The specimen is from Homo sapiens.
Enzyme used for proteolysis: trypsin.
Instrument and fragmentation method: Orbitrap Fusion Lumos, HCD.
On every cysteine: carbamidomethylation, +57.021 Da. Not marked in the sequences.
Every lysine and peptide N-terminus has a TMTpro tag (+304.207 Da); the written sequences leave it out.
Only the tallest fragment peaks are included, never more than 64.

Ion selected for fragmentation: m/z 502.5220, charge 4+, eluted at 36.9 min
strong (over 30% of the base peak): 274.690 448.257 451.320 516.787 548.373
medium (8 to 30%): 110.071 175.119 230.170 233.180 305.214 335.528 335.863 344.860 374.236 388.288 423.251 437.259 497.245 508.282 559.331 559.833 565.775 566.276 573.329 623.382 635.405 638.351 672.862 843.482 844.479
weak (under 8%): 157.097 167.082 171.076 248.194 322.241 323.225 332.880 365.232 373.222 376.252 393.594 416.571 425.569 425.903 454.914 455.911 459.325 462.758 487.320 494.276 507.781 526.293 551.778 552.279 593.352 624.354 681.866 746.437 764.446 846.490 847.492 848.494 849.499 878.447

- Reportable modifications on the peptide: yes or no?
  Yes, report phosphorylation on S1.

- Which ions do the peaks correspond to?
  451.320 [y_1 +K] | 548.373 [y_2 +P] | 274.690 [y_2 2+] | 635.405 [y_3 +S] | 764.446 [y_4 +E] | 497.245 [b_5 2+] | 565.775 [b_6 2+ +H] | 746.437 [y_4-H2O] | 487.320 [b_2-H3PO4] | 448.257 [b_5-H3PO4 2+] | 516.787 [b_6-H3PO4 2+] | 573.329 [b_7-H3PO4 2+] | 110.071 [Imm-H] | 305.214 [tag ion] | 566.276 [b_6 2+ M+1]

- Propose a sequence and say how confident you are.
  S[Phospho]IHRDHIESPK - 99%

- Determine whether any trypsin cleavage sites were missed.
  1 missed, following R4.

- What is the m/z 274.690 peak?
  Ion: y_2 2+. m/z: 274.690. Corresponds to the last 2 residues (PK), charge 2+.

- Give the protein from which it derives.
  Calmodulin-regulated spectrin-associated protein 2 (CAMSAP2, Q08AD1), residues 1268 to 1278.

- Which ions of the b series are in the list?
  b5 and b6.